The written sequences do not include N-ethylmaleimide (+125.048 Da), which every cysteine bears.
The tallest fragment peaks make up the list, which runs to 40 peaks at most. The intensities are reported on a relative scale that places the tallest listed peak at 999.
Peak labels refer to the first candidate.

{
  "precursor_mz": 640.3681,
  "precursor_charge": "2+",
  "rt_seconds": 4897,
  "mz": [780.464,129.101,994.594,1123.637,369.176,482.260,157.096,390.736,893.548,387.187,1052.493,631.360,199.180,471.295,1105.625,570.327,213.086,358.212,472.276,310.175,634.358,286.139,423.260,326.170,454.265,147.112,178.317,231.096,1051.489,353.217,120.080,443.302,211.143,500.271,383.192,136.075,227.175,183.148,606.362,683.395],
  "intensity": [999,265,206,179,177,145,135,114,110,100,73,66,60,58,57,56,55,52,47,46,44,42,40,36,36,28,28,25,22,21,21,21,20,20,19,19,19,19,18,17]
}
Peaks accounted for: 780.464 = y6, 129.101 = a2, 994.594 = y8, 1123.637 = y9, 369.176 = b4-18, 482.260 = b5-18, 157.096 = b2, 390.736 = y6^2, 893.548 = y7, 387.187 = b4, 631.360 = prec-18^2, 471.295 = int(IPIF), 1105.625 = y9-18, 570.327 = y4, 213.086 = int(ET-18), 358.212 = int(PIF), 472.276 = a5, 310.175 = y2, 634.358 = int(PIFLY), 286.139 = b3, 423.260 = y3, 147.112 = y1, 231.096 = int(ET), 120.080 = imm F, 211.143 = int(IP), 500.271 = b5, 136.075 = imm Y, 183.148 = int(IP-28)
Putative peptide: GVETIPIFLYK
Probability: 0.99
Modifications: none
Calculated monoisotopic mass: 1278.7224 Da
Precursor error: -0.6 ppm
Share of listed intensity explained: 89%
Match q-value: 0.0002
Measured neutral mass: 1278.722 Da

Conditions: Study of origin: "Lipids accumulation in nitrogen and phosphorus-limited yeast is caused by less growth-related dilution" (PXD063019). Organisms in this study: Yarrowia lipolytica and Rhodotorula toruloides. Conditions of this sample: strain: IFO0880; material: cells; method: label-free data-dependent acquisition, Orbitrap Fusion Lumos. Peptides were produced with trypsin as the protease. The fragments were produced by HCD.